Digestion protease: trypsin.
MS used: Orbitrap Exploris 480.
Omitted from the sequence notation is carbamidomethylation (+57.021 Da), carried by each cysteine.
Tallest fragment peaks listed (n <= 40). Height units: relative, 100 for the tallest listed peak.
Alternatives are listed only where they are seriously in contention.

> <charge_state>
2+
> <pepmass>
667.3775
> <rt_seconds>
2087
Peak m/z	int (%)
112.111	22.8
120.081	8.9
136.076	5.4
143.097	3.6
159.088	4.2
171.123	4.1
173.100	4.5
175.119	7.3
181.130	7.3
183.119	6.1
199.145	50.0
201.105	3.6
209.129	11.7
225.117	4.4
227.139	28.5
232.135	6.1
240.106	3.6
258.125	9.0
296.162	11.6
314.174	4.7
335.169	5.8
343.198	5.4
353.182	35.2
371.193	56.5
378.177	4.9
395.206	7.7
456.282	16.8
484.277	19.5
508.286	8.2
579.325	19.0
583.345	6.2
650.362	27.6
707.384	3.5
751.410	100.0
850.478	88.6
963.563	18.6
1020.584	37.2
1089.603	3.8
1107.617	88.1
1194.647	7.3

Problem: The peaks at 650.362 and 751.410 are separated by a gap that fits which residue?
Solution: Here the gap is 101.048, a match for threonine (T) with its residue mass of 101.048.

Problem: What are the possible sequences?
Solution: (+26.02)-LSSGLVTAALYGR
Probability: 90%

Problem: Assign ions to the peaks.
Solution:
mz,ion
175.12,y1
395.21,y3
508.29,y4
579.33,y5
650.36,y6
751.41,y7
850.48,y8
963.56,y9
1020.58,y10
1107.62,y11
1194.65,y12
227.14,b2
314.17,b3
371.19,b4
484.28,b5
583.35,b6
378.18,y3-NH3
1089.60,y11-H2O
209.13,b2-H2O
296.16,b3-H2O
353.18,b4-H2O
112.11,a1
199.15,a2
343.20,a4
456.28,a5
136.08,Y immonium